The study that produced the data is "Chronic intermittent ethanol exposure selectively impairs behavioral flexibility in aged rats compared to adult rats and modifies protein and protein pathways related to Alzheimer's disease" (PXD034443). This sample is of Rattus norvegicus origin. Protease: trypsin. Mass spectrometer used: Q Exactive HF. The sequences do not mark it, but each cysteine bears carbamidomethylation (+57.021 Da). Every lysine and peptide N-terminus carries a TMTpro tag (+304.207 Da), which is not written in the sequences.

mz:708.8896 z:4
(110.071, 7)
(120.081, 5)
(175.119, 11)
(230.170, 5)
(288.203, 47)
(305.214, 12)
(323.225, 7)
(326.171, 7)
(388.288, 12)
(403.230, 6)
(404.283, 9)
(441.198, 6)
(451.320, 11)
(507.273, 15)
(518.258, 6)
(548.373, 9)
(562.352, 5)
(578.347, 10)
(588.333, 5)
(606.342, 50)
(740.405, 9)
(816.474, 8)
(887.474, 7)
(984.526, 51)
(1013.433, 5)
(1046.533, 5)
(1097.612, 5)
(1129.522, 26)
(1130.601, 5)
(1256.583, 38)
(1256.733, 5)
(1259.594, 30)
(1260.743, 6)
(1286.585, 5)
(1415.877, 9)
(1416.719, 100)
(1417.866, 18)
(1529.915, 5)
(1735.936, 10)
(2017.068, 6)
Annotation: 175.119 is y1 | 740.405 is y6 | 887.474 is y7 | 984.526 is y8 | 1097.612 is y9 | 1529.915 is y10 | 2017.068 is y14 | 507.273 is b2 | 606.342 is b3 | 816.474 is b5 | 1046.533 is b7 | 1735.936 is b10 | 588.333 is b3-H2O | 578.347 is a3 | 326.171 is internal PLD | 441.198 is internal PLDD | 110.071 is immonium H | 120.081 is immonium F | 305.214 is whole tag
Best candidate: DSVPLDDQEKLPFTVVHER - confident
PTMs: only the fixed ones | Chemical formula: C114[13C]14H204N28[15N]4O39 | Calculated monoisotopic mass: 2831.5315 Da | Matched intensity: 39% | Bond coverage: 10 of 18 | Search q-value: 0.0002 | Taxon: Rattus norvegicus | Observed mass: 2831.529 Da | Residues whose order the peaks leave open: D1-S2, P4-L5, Q8-E9, T14-E18